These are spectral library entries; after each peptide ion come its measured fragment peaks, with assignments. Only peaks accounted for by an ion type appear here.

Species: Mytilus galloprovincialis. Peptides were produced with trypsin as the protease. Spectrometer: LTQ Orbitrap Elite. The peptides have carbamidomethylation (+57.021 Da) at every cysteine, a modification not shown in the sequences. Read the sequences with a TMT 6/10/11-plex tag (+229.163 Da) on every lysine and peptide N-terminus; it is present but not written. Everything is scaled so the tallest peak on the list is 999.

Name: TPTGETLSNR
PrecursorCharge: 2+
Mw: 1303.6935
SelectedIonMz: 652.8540
m_z: [158.092,175.119,230.170,272.136,288.119,289.162,303.223,331.218,359.169,376.194,385.172,389.168,486.219,489.281,529.317,586.339,590.326,687.386,715.383,788.432,798.417,816.429,877.438,974.490]
i: [51,215,999,77,51,44,252,254,73,50,46,42,58,61,48,78,132,54,148,66,67,173,72,489]
annotation: ["y1-NH3","y1","intact tag","y2-NH3","internal-TGE","y2","a1","b1","y3-NH3","y3","internal-PTGE","internal-TGET","internal-PTGET","y4","b3","b4","y5","a5","b5","a6","b6-H2O","b6","y8","y9"]
Estimated confidence: 0.99

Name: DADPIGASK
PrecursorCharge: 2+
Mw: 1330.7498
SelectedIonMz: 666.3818
m_z: [230.170,268.165,284.124,345.197,376.275,388.239,416.234,463.307,513.250,531.261,534.344,591.367,628.315,704.451,713.405,741.400,798.420,801.503,841.457,869.455,1331.751]
i: [999,28,27,288,198,119,114,127,32,883,85,288,120,69,58,79,101,464,38,48,146]
annotation: ["intact tag","internal-PIG","internal-ADP","b1","y1","a2","b2","y2","b3-H2O","b3","y3","y4","b4","y5","a5","b5","b6","y6","a7","b7","precursor"]
Estimated confidence: 0.99

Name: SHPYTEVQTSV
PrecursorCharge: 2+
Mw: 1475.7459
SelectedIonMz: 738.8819
m_z: [101.070,110.071,118.086,161.092,171.077,189.087,205.118,228.135,230.170,231.098,233.128,261.124,289.208,317.202,344.160,362.172,399.210,408.216,426.266,436.248,454.261,463.731,472.737,491.213,551.313,686.382,714.378,797.415,815.427,916.473,926.454,944.466,1015.537,1043.538]
i: [40,31,25,52,29,53,100,25,247,63,127,48,37,179,98,63,180,67,254,73,999,52,79,73,29,96,89,68,68,79,31,218,26,42]
annotation: ["imm(Q)","imm(H)","y1","internal-TS-CO","internal-TS-H2O","internal-TS","y2","internal-VQ","intact tag","internal-TE","internal-PY-CO","internal-PY","a1","b1","internal-PYT-H2O","internal-PYT","b5-H2O(2+)","b5(2+)","a2","b2-H2O","b2","b6-H2O(2+)","b6(2+)","internal-PYTE","b3","a4","b4","b5-H2O","b5","a6","y8","b6","a7","b7"]
Estimated confidence: 0.99

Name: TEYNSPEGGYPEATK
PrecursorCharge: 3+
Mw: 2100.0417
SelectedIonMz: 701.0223
m_z: [136.076,230.170,376.275,460.261,477.326,548.361,623.324,677.403,737.368,774.455,796.400,824.399,1107.509]
i: [392,999,412,246,129,314,173,109,300,414,151,188,120]
annotation: ["imm(Y)","intact tag","y1","b2","y2","y3","b3","y4","b4","y5","a5","b5","b8"]
Estimated confidence: 0.99

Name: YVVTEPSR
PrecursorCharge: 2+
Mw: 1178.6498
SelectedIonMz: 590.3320
m_z: [102.055,112.086,136.075,158.092,175.119,230.170,245.124,341.192,342.177,359.204,365.238,393.233,464.307,488.246,492.301,674.407,688.363,692.417,787.431,793.464,803.449,821.460,1179.655]
i: [58,70,72,194,699,999,174,44,632,801,287,504,124,61,564,147,225,377,309,140,97,445,896]
annotation: ["imm(E)","imm(R-NH3)","imm(Y)","y1-NH3","y1","intact tag","y2-NH3","y3-H2O","y3-NH3","y3","a1","b1","a2","y4","b2","b4-H2O","y6","b4","y7","a5","b5-H2O","b5","precursor"]
Estimated confidence: 0.99